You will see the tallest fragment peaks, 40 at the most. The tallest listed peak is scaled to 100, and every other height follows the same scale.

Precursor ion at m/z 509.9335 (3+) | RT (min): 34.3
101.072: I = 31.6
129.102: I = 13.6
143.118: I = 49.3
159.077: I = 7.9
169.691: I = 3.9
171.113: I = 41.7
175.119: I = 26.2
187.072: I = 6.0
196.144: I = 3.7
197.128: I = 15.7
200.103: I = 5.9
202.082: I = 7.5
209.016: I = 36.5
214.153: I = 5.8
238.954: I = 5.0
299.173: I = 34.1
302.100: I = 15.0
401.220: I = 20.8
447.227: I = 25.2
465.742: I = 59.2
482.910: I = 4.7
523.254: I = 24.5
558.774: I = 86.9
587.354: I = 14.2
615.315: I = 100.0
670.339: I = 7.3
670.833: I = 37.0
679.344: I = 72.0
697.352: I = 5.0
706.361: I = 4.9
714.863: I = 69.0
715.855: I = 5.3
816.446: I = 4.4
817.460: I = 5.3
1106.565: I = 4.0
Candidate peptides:
- VAQIADEGRENAVR - 99%
Modified residues: none
Error: -0.9 ppm
Observed mass: 1526.779 Da
Peak annotations:
175.119  y1
401.220  y7++
465.742  y8++
523.254  y9++
558.774  y10++
615.315  y11++
679.344  y12++
714.863  y13++
171.113  b2
299.173  b3
670.339  y12-H2O++
670.833  y12-NH3++
143.118  a2
159.077  internal-AD-CO
187.072  internal-AD
200.103  internal-AQ
302.100  internal-DEG
101.072  immonium Q

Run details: Recorded for this sample: organism: Liquorilactobacillus hordei; strain: TMW 1.1822; material: whole culture cells; treatment: none (single culture); time: 10 hour; medium: water kefir medium. Proteolytic enzyme: trypsin. Fragment spectra were generated by HCD and measured on Q Exactive HF.